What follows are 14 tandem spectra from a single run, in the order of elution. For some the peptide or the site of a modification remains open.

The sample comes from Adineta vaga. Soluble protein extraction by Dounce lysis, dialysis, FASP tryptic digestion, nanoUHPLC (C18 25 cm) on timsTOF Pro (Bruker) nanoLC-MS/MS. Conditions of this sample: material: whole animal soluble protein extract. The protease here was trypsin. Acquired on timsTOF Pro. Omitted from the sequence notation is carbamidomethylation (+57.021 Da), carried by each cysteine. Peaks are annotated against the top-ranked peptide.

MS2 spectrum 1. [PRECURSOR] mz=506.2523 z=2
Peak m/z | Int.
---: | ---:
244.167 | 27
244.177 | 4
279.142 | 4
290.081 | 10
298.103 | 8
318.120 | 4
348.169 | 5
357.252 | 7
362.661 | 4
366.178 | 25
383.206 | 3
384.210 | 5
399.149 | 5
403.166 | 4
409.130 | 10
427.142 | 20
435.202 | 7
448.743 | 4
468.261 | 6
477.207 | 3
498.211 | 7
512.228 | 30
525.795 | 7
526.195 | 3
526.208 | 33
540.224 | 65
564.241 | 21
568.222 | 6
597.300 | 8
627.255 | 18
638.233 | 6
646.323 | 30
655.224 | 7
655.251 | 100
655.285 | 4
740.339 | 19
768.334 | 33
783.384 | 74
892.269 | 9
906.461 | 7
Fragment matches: y2 +PK 244.167, y3 +L 357.252, y5 +CE 646.323, y6 +H 783.384, b3 +DIH 366.178, b4 +C 526.208, b5 +E 655.251, b6 +L 768.334, b3-18 348.169, a4 498.211, a5 627.255, a6 740.339, int(CE) 290.081, int(CEL) 403.166, int(HCE-18) 409.130, int(HCE) 427.142, int(IHCE) 540.224
Possible identities: {"DIHCELPK": "99%"}
Formula: C43H70N12O14S | Share of listed intensity explained: 75% | Backbone bonds with an ion: 5 of 7 | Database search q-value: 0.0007

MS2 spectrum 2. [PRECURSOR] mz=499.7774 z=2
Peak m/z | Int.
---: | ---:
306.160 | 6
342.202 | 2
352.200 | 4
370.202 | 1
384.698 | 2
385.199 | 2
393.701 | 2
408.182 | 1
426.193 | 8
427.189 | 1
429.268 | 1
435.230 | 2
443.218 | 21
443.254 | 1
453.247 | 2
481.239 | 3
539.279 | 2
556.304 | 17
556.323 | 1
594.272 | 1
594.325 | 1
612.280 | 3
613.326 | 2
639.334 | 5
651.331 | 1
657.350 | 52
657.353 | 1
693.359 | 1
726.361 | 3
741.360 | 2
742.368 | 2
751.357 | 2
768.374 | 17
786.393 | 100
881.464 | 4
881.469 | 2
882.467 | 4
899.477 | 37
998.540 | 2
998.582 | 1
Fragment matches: y2 +MR 306.160, y3 +H 443.218, y4 +I 556.304, y5 +T 657.350, y6 +E 786.393, y6(2+) 393.701, y7 +L 899.477, b3 +VLE 342.202, b4 +T 443.254, y3-17 426.193, y4-17 539.279, y5-18 639.334, y6-18(2+) 384.698, y7-18 881.464, prec 998.540, int(TIH) 352.200, int(ETIH) 481.239, y7-18 M+1 882.467
Possible identities: {"VLETIHMR": "99%"}
Formula: C43H75N13O12S | Share of listed intensity explained: 84% | Backbone bonds with an ion: 6 of 7 | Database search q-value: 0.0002

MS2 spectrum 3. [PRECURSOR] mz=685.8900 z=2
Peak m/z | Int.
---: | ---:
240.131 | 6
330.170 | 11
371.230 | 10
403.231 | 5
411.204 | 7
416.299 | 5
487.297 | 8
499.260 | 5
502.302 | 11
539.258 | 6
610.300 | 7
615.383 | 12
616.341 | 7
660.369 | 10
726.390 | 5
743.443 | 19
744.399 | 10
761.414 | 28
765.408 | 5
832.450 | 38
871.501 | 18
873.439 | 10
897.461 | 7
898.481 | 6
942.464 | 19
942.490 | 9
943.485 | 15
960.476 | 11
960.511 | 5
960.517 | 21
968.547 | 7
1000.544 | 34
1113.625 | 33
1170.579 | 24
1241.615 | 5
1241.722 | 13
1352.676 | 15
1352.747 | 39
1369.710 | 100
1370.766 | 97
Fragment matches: y3 +LDR 403.231, y4 +V 502.302, y5 +L 615.383, y6 +Q 743.443, y7 +Q 871.501, y8 +E 1000.544, y9 +I 1113.625, y10 +K 1241.722, b3 +EKI 371.230, b8 968.547, prec 1370.766
Possible identities: {"EKIEQQLVLDR": "99%"}
Formula: C59H103N17O20 | Share of listed intensity explained: 37% | Backbone bonds with an ion: 8 of 10 | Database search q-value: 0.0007

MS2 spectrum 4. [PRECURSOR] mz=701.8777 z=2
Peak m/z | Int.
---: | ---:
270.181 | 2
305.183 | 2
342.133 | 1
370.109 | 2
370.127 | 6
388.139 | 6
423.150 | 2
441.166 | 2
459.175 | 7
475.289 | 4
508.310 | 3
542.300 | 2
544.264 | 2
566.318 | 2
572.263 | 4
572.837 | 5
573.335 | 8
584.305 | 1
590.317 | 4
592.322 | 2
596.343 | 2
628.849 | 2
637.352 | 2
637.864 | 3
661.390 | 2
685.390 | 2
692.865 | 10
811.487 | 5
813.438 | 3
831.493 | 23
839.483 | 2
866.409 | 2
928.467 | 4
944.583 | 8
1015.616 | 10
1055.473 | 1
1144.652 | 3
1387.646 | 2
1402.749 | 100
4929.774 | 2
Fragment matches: y3 +SAK 305.183, y5 +GL 475.289, y6 +D 590.317, y8 +KL 831.493, y9 +I 944.583, y10 +A 1015.616, y10(2+) 508.310, y11 +E 1144.652, y11(2+) 572.837, y12(2+) +E 637.352, b3 +EEE 388.139, b4 +A 459.175, b5 +I 572.263, b7 +KL 813.438, b8 +D 928.467, y7-18 685.390, y12-17(2+) 628.849, b3-18 370.127, b4-18 441.166, b11-18(2+) 584.305, a5 544.264, prec-18(2+) 692.865, prec 1402.749
Possible identities: {"EEEAIKLDGLSAK": "99%"}
Formula: C60H103N15O23 | Share of listed intensity explained: 84% | Backbone bonds with an ion: 8 of 12 | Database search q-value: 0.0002

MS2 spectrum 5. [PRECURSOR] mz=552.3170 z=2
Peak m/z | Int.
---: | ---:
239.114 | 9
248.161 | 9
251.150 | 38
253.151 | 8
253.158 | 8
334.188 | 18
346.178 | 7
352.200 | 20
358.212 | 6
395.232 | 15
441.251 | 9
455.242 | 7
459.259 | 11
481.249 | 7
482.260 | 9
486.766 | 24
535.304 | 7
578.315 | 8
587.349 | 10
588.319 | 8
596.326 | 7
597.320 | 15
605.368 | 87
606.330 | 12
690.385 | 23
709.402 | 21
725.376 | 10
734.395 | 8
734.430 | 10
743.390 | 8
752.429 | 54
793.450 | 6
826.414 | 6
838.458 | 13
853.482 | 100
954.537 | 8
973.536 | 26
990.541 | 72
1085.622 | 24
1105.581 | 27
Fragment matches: y2 +TK 248.161, y3 +F 395.232, y5 +PL 605.368, y6 +F 752.429, y7 +T 853.482, y8 +H 990.541, b2 +LH 251.150, b3 +T 352.200, b5 +FP 596.326, b6 +L 709.402, y5-18 587.349, y6-18 734.430, y8-18(2+) 486.766, b3-18 334.188, b4-18 481.249, b5-18 578.315, b7-18 838.458, int(HT) 239.114, int(TFP) 346.178, int(FPL) 358.212, int(TFPL) 459.259
Possible identities: {"LHTFPLFTK": "99%"}
Formula: C55H82N12O12 | Share of listed intensity explained: 70% | Backbone bonds with an ion: 7 of 8 | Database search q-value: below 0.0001

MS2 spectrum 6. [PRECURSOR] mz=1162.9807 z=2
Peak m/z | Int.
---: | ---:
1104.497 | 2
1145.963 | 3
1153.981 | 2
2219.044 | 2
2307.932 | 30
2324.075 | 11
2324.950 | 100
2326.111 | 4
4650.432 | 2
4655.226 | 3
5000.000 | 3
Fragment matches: y8 1104.497, prec-18(2+) 1153.981, prec 2324.950
Possible identities: {"QNHEDNHWCYENFVNYR": "60%"}

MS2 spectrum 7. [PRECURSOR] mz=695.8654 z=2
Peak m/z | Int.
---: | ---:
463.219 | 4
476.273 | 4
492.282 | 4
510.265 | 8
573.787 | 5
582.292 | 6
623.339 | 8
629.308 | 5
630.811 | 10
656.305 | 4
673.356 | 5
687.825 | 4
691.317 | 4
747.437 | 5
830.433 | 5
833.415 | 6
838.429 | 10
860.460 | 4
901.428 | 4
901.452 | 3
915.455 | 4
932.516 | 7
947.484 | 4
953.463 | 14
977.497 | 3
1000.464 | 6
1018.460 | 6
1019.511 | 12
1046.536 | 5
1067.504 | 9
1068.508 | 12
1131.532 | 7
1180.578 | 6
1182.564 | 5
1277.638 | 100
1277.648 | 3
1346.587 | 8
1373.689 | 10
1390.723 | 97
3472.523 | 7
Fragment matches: y4 476.273, y5 +F 623.339, y7 +SQ 838.429, y8 +D 953.463, y9 +N 1067.504, y10 +L 1180.578, y11 +P 1277.638, b8 915.455, b10 +SE 1131.532, y10-17(2+) 582.292, y11-17(2+) 630.811, prec 1390.723, y9 M+1 1068.508
Possible identities: {"IPLNDSQFSEIK": "99%"}
Formula: C62H99N15O21 | Share of listed intensity explained: 66% | Backbone bonds with an ion: 8 of 11 | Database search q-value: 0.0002

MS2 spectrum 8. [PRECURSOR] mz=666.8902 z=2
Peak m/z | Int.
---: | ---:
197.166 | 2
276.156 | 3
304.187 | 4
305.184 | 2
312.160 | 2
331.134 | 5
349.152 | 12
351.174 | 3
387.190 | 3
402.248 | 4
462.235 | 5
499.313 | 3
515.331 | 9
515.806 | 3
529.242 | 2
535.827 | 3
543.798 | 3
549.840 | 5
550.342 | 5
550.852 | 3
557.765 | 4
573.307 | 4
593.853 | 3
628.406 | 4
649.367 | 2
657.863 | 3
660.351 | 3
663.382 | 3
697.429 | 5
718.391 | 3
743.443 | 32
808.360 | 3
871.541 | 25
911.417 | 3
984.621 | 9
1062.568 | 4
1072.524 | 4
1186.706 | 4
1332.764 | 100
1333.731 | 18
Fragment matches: y3 +VQR 402.248, y4 +I 515.331, y6 +DL 743.443, y7 +K 871.541, y8 +L 984.621, y9(2+) +N 549.840, b3 +FSN 349.152, b4 +L 462.235, b9(2+) 515.806, b5-17 573.307, prec 1332.764, y9(2+) M+1 550.342
Possible identities: {"FSNLKDLIVQR": "99%"}
Formula: C60H101N17O17 | Share of listed intensity explained: 67% | Backbone bonds with an ion: 7 of 10 | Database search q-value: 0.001

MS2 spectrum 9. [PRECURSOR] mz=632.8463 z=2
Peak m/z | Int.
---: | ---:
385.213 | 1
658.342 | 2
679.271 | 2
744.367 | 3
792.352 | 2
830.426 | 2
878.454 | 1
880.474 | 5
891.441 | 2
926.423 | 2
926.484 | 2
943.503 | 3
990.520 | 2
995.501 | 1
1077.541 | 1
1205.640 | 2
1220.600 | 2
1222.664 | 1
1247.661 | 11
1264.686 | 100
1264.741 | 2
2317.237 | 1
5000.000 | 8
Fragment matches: y7 880.474, y8 +D 995.501, b3 +RLD 385.213, b5 +CL 658.342, b7 +TA 830.426, b8 +I 943.503, b8-17 926.484, prec 1264.686
Possible identities: {"RLDCLTAIFR": "90%"}
Formula: C55H93N17O15S | Share of listed intensity explained: 74% | Backbone bonds with an ion: 5 of 9 | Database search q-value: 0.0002

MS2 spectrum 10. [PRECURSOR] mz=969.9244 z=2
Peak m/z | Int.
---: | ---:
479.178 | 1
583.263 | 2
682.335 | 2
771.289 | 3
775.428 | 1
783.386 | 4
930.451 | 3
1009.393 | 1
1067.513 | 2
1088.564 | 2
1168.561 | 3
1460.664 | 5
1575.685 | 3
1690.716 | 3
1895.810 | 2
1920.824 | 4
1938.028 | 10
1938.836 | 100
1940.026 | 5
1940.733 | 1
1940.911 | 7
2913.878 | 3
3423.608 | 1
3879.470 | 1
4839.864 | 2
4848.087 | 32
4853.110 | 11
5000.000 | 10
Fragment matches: y4 583.263, y5 +V 682.335, y6 +T 783.386, y7 +F 930.451, y8 +H 1067.513, y9 +T 1168.561, y11 +YE 1460.664, y12 +D 1575.685, y13 +D 1690.716, b4 479.178, b6 +YE 771.289, b8 +TH 1009.393, prec 1938.836
Possible identities: {"TFDDYETHFTVMNYR": "90%"}
Formula: C87H119N21O28S | Share of listed intensity explained: 58% | Backbone bonds with an ion: 9 of 14 | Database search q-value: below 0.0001

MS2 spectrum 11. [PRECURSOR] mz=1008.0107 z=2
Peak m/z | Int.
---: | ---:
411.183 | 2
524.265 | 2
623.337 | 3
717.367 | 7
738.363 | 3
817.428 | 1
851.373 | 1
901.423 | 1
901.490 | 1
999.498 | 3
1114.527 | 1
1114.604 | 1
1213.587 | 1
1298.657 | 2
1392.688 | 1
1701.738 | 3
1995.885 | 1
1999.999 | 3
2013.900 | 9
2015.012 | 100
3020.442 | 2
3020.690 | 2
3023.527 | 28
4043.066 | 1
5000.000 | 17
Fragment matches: y6 717.367, y8 +AI 901.490, y11 +GGV 1114.604, y13 +DY 1392.688, b3 +HCI 411.183, b4 +L 524.265, b5 +V 623.337, b6 +D 738.363, b7 +Y 901.423, b10 +GGV 1114.527, b12 +AI 1298.657, prec-17(2+) 999.498, prec 2015.012
Possible identities: {"HCILVDYGGVAIPNSPFR": "90%"}
Formula: C91H139N25O25S | Share of listed intensity explained: 65% | Backbone bonds with an ion: 7 of 17 | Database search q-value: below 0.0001

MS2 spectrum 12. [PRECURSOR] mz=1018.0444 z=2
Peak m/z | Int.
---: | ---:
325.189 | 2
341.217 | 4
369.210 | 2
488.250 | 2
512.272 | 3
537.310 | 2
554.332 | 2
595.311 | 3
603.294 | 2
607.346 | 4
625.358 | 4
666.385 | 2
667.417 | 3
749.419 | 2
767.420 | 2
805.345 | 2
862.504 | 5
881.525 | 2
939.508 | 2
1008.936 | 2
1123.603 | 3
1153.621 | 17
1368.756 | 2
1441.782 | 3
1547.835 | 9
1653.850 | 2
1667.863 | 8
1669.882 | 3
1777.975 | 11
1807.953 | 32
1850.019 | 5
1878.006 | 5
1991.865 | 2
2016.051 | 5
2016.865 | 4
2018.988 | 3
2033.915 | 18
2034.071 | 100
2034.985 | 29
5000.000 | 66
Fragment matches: y9 1123.603, y13 1547.835, y15 +PY 1807.953, b3 +NLP 325.189, b4 +Y 488.250
Possible identities: {"NLPYPVDIYQLTIDKDK": "90%"}
Formula: C94H147N21O29 | Share of listed intensity explained: 13% | Backbone bonds with an ion: 4 of 16 | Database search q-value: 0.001

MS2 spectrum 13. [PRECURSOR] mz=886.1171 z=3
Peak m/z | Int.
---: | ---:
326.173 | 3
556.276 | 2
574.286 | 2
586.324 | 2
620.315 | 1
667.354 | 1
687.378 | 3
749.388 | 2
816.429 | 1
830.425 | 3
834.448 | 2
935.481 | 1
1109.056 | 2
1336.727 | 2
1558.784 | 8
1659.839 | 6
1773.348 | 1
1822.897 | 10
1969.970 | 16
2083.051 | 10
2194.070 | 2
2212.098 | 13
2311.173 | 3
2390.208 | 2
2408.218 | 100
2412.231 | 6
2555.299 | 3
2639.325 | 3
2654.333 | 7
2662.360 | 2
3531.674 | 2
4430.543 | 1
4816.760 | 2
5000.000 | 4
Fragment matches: y13 1558.784, y14 +T 1659.839, y14(2+) 830.425, y15 +Y 1822.897, y16 +F 1969.970, y17 +I 2083.051, y18 +E 2212.098, y19 +V 2311.173, y20 +P 2408.218, y21 +F 2555.299, b5 574.286, b6 +I 687.378, b7 +F 834.448, y18-18 2194.070, y20-18 2390.208, b5-18 556.276, b7-18 816.429, int(PVE) 326.173, int(PVEIF) 586.324, int(PVEIFY) 749.388
Possible identities: {"TFPVEIFYTPEPERDYLEAAIR": "90%"}
Formula: C124H182N28O37 | Share of listed intensity explained: 84% | Backbone bonds with an ion: 9 of 21 | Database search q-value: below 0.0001

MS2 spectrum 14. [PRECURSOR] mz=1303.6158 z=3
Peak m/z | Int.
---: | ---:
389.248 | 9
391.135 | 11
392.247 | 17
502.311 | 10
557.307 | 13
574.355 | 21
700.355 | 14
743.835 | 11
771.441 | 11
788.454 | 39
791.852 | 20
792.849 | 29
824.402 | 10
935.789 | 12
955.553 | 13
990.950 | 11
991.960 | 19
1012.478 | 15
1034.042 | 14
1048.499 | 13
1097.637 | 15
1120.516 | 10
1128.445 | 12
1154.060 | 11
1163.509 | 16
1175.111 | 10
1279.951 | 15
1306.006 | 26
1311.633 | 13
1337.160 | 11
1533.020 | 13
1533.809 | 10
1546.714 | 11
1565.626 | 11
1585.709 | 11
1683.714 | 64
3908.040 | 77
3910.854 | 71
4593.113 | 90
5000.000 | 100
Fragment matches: y3 +TLR 389.248, y14(2+) 792.849, y18(2+) 991.960, b5 574.355, b7 +DV 788.454
Possible identities: {"YLLALDVSGSMSCGTINGSPSITPAVGSCAM(+15.99)CM(+15.99)VTLR": "60%"}